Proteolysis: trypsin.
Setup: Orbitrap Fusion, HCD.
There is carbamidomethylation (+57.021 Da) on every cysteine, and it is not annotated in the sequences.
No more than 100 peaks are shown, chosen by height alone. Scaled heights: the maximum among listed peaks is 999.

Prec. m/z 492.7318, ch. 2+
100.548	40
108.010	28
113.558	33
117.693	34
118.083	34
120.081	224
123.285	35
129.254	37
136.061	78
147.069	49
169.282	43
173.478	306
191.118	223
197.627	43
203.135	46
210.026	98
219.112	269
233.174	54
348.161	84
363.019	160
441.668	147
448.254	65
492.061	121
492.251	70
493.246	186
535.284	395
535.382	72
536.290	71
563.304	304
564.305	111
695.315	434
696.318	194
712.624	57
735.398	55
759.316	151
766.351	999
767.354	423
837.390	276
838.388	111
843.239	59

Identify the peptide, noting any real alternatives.
FAACSTTAR (high)

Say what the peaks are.
448.25 y4 | 535.28 y5 | 695.32 y6 | 348.16 y6++ | 766.35 y7 | 837.39 y8 | 219.11 b2 | 191.12 a2 | 120.08 imm. F | 536.29 y5 M+1 | 696.32 y6 M+1 | 767.35 y7 M+1 | 838.39 y8 M+1

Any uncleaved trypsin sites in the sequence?
No missed sites.

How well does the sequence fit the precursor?
Using the theoretical m/z of 492.7320, one obtains an error of -0.4 ppm.